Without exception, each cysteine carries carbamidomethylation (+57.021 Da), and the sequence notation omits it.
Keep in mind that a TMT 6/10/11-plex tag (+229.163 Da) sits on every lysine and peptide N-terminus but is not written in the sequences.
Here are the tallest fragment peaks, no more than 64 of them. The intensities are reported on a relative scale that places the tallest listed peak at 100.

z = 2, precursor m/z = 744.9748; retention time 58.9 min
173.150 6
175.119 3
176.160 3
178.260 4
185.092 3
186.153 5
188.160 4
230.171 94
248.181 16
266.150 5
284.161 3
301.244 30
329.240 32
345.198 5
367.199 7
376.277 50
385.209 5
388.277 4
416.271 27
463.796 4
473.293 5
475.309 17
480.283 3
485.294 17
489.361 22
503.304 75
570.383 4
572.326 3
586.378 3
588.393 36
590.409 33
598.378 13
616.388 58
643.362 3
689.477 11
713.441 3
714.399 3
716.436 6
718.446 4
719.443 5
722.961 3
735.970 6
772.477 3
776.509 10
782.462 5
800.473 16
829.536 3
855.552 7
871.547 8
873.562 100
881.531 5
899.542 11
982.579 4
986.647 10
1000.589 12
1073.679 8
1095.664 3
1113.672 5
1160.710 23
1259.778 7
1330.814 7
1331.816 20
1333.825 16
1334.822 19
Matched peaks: y1 at 376.28, y2 at 489.36, y3 at 590.41, y4 at 689.48, y5 at 776.51, y6 at 873.56, y7 at 986.65, y8 at 1073.68, y9 at 1160.71, b1 at 329.24, b2 at 416.27, b3 at 503.30, b4 at 616.39, b5 at 713.44, b6 at 800.47, b7 at 899.54, b8 at 1000.59, b9 at 1113.67, y6-H2O at 855.55, b3-H2O at 485.29, b4-H2O at 598.38, b6-H2O at 782.46, b7-H2O at 881.53, b8-H2O at 982.58, b9-H2O at 1095.66, a1 at 301.24, a2 at 388.28, a3 at 475.31, a4 at 588.39, a6 at 772.48, a7 at 871.55, prec-H2O(2+) at 735.97, internal-PS at 185.09, internal-PSV-H2O at 266.15, internal-PSV at 284.16, internal-SSLP at 385.21, whole tag at 230.17
Suggested sequence: VSSLPSVTLK
Conf.: 99%
Calculated monoisotopic mass: 1487.9329 Da; Mass error: +1.5 ppm; Matched intensity: 82%; Backbone bonds with an ion: 9 of 9; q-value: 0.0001; Source protein: Cathepsin D (Ctsd, G3I4W7); Protein positions: 328-337; Species: Cricetulus griseus; Observed mass: 1487.935 Da; Order taken from the database: none

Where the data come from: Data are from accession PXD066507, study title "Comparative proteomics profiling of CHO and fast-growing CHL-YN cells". Derived from Cricetulus griseus. The sample: tmt channels: CHO-K1-IgG cells, CHL-YN-IgG cells, lung tissue (triplicates); fraction: 24. Proteolysis: trypsin. MS instrument: Orbitrap Fusion Lumos | fragmentation: HCD.